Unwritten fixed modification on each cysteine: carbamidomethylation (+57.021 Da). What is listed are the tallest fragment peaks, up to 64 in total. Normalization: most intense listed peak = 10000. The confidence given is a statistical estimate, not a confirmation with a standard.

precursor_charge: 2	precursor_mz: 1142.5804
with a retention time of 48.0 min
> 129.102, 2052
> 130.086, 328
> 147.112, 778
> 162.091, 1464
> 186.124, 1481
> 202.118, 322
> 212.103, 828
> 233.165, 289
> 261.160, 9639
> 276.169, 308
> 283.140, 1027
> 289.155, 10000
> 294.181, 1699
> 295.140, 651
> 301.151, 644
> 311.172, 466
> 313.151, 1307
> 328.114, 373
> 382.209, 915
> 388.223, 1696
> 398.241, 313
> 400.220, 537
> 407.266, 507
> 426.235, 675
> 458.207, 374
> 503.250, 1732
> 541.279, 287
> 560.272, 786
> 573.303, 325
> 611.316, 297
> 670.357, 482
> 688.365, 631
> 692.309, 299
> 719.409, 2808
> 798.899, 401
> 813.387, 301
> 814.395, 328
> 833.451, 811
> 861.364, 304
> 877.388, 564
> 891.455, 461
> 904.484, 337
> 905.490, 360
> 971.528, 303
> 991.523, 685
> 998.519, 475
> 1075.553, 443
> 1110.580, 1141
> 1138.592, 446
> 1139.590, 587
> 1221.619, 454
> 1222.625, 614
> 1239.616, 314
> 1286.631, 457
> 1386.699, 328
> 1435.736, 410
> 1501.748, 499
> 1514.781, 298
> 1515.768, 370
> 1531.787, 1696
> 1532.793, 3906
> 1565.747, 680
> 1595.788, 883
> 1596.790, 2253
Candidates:
1) [+43.0058]-VYVDGKPNVMFSANPSQIFK (confidence 35%)
Precursor neutral mass: 2283.146 Da
Peak identities: 719.41 y6 | 129.10 y1-H2O | 294.18 y2 | 833.45 y7 | 147.11 y1 | 991.52 y9 | 1565.75 b14 | 1139.59 y10 M+1 | 407.27 y3 | 1138.59 y10 | 905.49 y8 M+1 | 904.48 y8 | 130.09 y1-NH3 | 276.17 y2-H2O

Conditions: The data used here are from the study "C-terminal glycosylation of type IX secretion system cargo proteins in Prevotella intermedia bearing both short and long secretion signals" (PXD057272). Sample species: Prevotella intermedia ATCC 25611 = DSM 20706. Recorded for this sample: strain: ATCC 25611; medium: brain-heart infusion and tryptic soy broth with hemin, vitamin K and cysteine; time: 24 h growth. Peptides were generated by digestion with trypsin. Data acquired on Orbitrap Fusion Lumos.